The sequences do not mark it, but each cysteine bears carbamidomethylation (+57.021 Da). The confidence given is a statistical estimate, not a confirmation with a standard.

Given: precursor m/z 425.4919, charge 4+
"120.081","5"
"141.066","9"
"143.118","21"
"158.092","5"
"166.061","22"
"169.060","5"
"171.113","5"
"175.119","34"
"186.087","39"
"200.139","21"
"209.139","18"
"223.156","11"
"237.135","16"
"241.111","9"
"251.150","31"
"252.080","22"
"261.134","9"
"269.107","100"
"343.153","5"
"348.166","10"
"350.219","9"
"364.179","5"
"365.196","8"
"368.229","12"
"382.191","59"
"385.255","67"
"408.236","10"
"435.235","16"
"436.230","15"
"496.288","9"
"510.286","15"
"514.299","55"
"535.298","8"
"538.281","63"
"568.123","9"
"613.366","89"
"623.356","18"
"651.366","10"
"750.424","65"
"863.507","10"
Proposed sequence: MHLVGLANIHVEPLR
Reliability: high, 99%
Formula: C76H127N23O19S; Error: -0.8 ppm; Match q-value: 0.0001; Observed mass: 1697.938 Da; Order not fixed by the main ion series: M1-H2, V4-G5, A7-N8, P13-L14
Annotation: 143.118 internal GL-CO, 158.092 y1-NH3, 171.113 internal GL, 175.119 y1, 186.087 internal AN, 209.139 internal HV-CO, 223.156 internal HL-CO, 237.135 internal HV, 241.111 a2, 251.150 internal HL, 269.107 b2, 350.219 internal HLV, 364.179 b3-H2O, 365.196 internal NIH, 368.229 y3-NH3, 382.191 b3, 385.255 y3, 436.230 internal ANIH, 496.288 y4-H2O, 510.286 a5, 514.299 y4, 538.281 b5, 613.366 y5, 651.366 b6, 750.424 y6, 863.507 y7

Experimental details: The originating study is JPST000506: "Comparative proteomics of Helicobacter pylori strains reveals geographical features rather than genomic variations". Experimental condition: organism: Helicobacter pylori. Proteins were cut into peptides with trypsin.